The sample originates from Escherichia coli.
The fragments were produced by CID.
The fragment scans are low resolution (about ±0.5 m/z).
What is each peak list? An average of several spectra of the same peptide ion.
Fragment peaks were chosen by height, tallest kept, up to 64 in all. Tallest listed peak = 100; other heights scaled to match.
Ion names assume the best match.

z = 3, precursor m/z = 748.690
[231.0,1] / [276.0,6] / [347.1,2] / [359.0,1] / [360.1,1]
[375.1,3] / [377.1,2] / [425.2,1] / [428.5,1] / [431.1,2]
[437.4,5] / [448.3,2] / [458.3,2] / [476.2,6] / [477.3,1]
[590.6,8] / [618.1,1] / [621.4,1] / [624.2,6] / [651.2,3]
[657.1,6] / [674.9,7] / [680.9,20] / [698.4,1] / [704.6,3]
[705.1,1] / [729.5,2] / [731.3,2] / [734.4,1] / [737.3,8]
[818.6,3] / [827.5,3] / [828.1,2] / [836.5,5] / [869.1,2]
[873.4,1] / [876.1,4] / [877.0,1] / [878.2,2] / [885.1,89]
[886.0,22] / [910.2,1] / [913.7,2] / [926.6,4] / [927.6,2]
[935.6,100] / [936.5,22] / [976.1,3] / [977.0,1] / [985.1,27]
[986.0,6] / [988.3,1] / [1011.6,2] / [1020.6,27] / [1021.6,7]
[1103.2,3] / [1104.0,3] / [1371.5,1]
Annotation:
y16^2: 935.6
y15^2: 885.1
y17^2: 985.1
y18^2: 1020.6
y18^3: 680.9
y15^3: 590.6
y17^3: 657.1
y16^3: 624.2
b5: 476.2
b3: 276.0
y7^2: 437.4
y14^2: 836.5
y15-18^2: 876.1
y16-18^2: 926.6
y14-18^2: 827.5
b4: 375.1
y17-18^2: 976.1
y18-18^2: 1011.6
b5-18: 458.3
b5 13C: 477.3
Peptide matches:
1. GFAVTPPELTKDDERYPGHD | 90%
Modified residues: none | Chemical formula: C99H146N26O34 | Share of listed intensity explained: 72% | Bonds covered: 6 of 19 | Order not shown by the fragments: G1-F2, P7-D13, E14-D20